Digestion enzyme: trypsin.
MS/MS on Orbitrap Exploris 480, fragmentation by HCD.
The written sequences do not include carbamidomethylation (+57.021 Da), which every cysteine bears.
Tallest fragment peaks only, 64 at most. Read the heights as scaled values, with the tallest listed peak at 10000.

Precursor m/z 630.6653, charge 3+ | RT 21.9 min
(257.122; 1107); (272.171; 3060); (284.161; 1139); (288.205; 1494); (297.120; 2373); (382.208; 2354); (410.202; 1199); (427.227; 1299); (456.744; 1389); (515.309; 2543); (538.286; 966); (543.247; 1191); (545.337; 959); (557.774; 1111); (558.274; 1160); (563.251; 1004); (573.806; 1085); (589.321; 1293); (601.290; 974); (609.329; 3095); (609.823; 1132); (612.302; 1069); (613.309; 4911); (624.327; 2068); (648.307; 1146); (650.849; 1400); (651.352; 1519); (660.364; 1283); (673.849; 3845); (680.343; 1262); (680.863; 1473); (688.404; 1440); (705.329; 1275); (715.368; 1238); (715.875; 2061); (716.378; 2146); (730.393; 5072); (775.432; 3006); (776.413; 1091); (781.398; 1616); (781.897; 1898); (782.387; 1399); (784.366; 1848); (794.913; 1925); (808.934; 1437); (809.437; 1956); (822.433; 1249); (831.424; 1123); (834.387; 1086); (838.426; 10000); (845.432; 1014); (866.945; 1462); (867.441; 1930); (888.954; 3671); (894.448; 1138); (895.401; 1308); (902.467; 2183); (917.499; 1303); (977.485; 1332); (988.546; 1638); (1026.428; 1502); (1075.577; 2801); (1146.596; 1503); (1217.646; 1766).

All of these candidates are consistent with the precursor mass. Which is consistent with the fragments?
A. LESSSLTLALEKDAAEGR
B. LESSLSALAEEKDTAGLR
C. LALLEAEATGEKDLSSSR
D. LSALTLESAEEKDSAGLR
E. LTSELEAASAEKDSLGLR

LTSELEAASAEKDSLGLR, option E.

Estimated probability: 0.99
Assignments: b3-H2O+ = 284.161, y2+ = 288.205, y10++ = 538.286, y5+ = 545.337, y11++ = 573.806, y12++ = 609.329, y6+ = 660.364, y13++ = 673.849, y14++ = 730.393, y15++ = 794.913, y16++ = 838.426, y17++ = 888.954, y8+ = 917.499, y9+ = 988.546, y10+ = 1075.577, y11+ = 1146.596, y12+ = 1217.646